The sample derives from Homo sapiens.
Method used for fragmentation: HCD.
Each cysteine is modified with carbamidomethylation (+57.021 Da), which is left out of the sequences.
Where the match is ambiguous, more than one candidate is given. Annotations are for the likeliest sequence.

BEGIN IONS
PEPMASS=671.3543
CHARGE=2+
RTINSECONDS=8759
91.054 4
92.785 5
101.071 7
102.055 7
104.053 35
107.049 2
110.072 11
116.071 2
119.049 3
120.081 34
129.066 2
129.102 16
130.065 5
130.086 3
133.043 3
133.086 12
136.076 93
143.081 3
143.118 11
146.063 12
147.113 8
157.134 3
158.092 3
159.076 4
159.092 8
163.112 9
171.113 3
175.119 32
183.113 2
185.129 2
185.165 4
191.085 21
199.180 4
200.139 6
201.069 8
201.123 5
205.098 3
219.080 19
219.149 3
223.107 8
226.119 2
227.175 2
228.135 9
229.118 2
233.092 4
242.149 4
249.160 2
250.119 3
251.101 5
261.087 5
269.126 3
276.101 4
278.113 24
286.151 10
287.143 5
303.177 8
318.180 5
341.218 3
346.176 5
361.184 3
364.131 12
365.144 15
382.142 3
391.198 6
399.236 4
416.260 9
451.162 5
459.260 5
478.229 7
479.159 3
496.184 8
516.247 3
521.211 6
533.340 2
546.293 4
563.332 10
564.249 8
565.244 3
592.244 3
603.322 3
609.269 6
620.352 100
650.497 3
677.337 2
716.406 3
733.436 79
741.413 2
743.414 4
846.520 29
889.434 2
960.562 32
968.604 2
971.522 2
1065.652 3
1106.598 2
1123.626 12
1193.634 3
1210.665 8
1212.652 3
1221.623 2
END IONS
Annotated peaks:
  101.071 Q immonium
  104.053 M immonium
  120.081 F immonium
  136.076 Y immonium
  143.118 int LG-28
  158.092 y1-17
  171.113 int LG
  175.119 y1
  191.085 a2
  199.180 int LL-28
  200.139 int NL-28
  201.069 b2-18
  205.098 int GF
  219.080 b2
  223.107 int SY-28
  227.175 int LL
  228.135 int NL
  233.092 int SY-18
  242.149 int LQ
  250.119 int YN-28
  251.101 int SY
  278.113 int YN
  286.151 y2-17
  303.177 y2
  318.180 int LGF
  341.218 int NLL
  364.131 b3-18
  365.144 int SYN
  382.142 b3
  391.198 int YNL
  399.236 y3-17
  416.260 y3
  478.229 int SYNL
  479.159 b4-17
  496.184 b4
  563.332 y4
  592.244 b5-17
  603.322 y5-17
  609.269 b5
  620.352 y5
  716.406 y6-17
  733.436 y6
  846.520 y7
  960.562 y8
  1106.598 y9-17
  1123.626 y9
  1193.634 y10-17
  1210.665 y10
First choice: MSYNLLGFLQR
Estimated confidence: 0.99
Modified residues: none | Molecular formula: C61H96N16O16S | Monoisotopic mass: 1340.6911 Da | Precursor error: +2.2 ppm | Protein match: Interferon beta (IFNB1, P01574) | Protein positions: 22-32 | Taxon: Homo sapiens | Observed mass: 1340.694 Da